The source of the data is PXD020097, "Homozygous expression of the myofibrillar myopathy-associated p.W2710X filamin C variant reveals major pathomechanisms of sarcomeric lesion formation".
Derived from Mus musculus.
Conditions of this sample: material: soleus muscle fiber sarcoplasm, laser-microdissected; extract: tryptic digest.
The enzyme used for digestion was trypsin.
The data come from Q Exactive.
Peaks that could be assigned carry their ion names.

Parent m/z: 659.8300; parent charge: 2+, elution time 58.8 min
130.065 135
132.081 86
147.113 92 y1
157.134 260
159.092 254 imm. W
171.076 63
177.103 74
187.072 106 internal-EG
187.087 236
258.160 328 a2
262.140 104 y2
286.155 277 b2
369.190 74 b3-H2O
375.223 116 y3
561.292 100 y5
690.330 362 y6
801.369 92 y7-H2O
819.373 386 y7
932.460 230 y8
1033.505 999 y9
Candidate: VWTIEEGELDK
Match confidence: 0.99
Monoisotopic mass: 1317.6452 Da | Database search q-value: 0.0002 | Taxon: Mus musculus